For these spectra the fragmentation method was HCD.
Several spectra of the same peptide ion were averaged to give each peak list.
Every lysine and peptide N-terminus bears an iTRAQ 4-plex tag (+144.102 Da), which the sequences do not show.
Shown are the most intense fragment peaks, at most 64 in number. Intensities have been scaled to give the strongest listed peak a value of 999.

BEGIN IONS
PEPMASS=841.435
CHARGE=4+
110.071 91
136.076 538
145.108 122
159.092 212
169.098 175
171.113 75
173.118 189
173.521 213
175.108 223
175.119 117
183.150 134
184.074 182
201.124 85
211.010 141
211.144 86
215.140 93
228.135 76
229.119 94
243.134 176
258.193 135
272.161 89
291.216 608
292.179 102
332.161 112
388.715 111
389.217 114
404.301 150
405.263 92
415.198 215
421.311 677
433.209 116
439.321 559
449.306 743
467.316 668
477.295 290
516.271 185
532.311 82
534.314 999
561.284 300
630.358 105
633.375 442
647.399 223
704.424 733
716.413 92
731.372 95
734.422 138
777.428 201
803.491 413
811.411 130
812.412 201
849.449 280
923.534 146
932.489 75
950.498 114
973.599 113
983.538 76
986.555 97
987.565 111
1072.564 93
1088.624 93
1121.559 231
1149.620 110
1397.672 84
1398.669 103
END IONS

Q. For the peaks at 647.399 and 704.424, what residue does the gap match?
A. For a gap of 57.025, the match is glycine (G), with residue mass 57.021.

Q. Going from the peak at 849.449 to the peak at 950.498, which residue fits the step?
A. With a residue mass of 101.048, threonine (T) matches the gap of 101.049.

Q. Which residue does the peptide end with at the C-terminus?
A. Lysine, symbol K.

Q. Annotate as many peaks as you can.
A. 136.076 is imm Y, 145.108 is tag ion, 159.092 is imm W, 169.098 is internal-PA, 171.113 is internal-LG, 201.124 is internal-VT, 215.140 is internal-TL, 228.135 is internal-GLG, 229.119 is internal-EV, 243.134 is internal-IE, 272.161 is internal-TLG, 291.216 is y1, 292.179 is b1, 332.161 is internal-PAY, 405.263 is b2, 433.209 is internal-PAYT, 477.295 is y2, 633.375 is b4, 647.399 is y4, 704.424 is y5, 716.413 is b5-H2O, 734.422 is b5, 803.491 is y6, 849.449 is b6, 932.489 is b7-H2O, 950.498 is b7, 973.599 is y8, 983.538 is y17^2, 1088.624 is y9, 1121.559 is b9, 1397.672 is b11, 1398.669 is b11 iso1

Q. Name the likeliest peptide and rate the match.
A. FIEVTDTNGFEPAYTLGQFDGIVGLGWK
Estimated probability: 99%

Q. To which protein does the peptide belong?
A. Plasmepsin I (PMI, Q7KQM4), residues 225 to 252.